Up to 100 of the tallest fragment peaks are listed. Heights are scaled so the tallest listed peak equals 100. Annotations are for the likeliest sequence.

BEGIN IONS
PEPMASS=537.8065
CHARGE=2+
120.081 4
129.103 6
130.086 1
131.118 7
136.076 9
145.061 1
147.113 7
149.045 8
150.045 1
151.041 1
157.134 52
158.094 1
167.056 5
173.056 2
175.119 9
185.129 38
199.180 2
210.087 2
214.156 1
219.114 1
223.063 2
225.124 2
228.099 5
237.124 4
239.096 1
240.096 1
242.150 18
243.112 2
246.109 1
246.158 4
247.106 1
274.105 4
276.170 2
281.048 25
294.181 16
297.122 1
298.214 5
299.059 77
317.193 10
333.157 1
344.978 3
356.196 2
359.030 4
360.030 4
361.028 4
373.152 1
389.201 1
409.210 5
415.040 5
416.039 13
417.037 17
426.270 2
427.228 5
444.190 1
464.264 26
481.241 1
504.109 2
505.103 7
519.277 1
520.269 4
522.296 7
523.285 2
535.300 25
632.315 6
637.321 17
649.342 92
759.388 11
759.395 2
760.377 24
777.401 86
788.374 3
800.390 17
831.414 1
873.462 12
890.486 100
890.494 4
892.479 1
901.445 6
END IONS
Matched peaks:
- 175.119: y1+ +R
- 246.158: y2+ +A
- 317.193: y3+ +A
- 464.264: y4+ +F
- 535.300: y5+ +A
- 649.342: y6+ +N
- 777.401: y7+ +Q
- 389.201: y7++
- 890.486: y8+ +L
- 185.129: b2+ +AI
- 298.214: b3+ +L
- 426.270: b4+ +Q
- 158.094: y1-NH3+
- 632.315: y6-NH3+
- 760.377: y7-NH3+
- 873.462: y8-NH3+
- 523.285: b5-NH3+
- 157.134: a2+
- 214.156: internal LQ-CO
- 219.114: internal AF
- 242.150: internal LQ
- 333.157: internal NAF
- 356.196: internal LQN
- 427.228: internal LQNA
- 120.081: imm. F
Possible identities:
1. AILQNAFAAR [secure, 99%]
Elemental formula: C48H79N15O13 | Theoretical neutral mass: 1073.5982 Da | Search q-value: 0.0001 | Observed mass: 1073.598 Da

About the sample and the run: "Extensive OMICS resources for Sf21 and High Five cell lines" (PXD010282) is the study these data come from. The study covers Spodoptera frugiperda and Trichoplusia ni. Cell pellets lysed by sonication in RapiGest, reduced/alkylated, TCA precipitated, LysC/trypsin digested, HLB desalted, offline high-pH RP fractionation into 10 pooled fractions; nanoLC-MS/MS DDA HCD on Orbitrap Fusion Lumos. Experimental condition: strain: High Five; material: cells; extract: tryptic peptides, high pH reversed-phase prefractionated; method: MaxQuant Andromeda peak list, HCD FTMS. Proteolysis: trypsin. Charge deconvolution was applied to those fragments whose charge was readable.